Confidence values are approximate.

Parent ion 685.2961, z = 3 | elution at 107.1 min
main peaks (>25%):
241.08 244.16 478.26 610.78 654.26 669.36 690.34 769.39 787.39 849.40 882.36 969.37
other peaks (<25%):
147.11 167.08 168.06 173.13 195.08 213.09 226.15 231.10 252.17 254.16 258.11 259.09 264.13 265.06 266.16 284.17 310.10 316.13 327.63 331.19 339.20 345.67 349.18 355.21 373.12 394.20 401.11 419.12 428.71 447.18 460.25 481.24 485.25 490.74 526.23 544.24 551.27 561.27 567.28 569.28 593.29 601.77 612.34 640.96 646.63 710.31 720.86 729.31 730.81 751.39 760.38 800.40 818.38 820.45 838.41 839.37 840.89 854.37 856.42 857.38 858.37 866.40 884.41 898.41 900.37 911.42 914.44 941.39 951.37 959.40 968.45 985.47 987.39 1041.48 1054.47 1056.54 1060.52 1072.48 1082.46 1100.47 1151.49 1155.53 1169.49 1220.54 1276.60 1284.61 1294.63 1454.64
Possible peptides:
1. EEC[+57.0215]PRPMSIS[+79.9663]PPDFSPK (0.99)
Theoretical neutral mass: 2052.8686 Da | Precursor mass error: -1.0 ppm | Bonds covered: 11 of 16 | Measured neutral mass: 2052.866 Da | Residues whose order the peaks leave open: P4-M7, I9-S10
Fragment assignments: 147.11 y1 | 244.16 y2 | 331.19 y3 | 478.26 y4 | 593.29 y5 | 690.34 y6 | 345.67 y6 2+ | 787.39 y7 | 394.20 y7 2+ | 818.38 y14 2+ | 259.09 b2 | 419.12 b3 | 900.37 b7 | 987.39 b8 | 226.15 y2-H2O | 460.25 y4-H2O | 769.39 y7-H2O | 856.42 y8-H3PO4 | 428.71 y8-H3PO4 2+ | 485.25 y9-H3PO4 2+ | 1284.61 y12-H3PO4 | 720.86 y13-H3PO4 2+ | 849.40 y15-H3PO4 2+ | 241.08 b2-H2O | 401.11 b3-H2O | 654.26 b5-H2O | 327.63 b5-H2O 2+ | 882.36 b7-H2O | 1082.46 b9-H2O | 1169.49 b10-H3PO4 | 231.10 a2 | 959.40 a8 | 213.09 int. PD | 254.16 int. PR | 265.06 int. S[+79.9663]P | 316.13 int. PMS | 447.18 int. PDFS | 544.24 int. PPDFS | 569.28 int. PRPMS

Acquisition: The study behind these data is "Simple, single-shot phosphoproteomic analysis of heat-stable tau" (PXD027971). The study covers Macaca mulatta and Rattus norvegicus. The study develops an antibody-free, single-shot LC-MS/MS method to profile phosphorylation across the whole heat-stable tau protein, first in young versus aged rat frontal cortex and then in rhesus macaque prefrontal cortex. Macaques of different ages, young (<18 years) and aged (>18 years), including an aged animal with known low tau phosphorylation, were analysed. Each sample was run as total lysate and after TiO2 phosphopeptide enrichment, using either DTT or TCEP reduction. Proteins were cut into peptides with trypsin. The spectra were recorded on Q Exactive.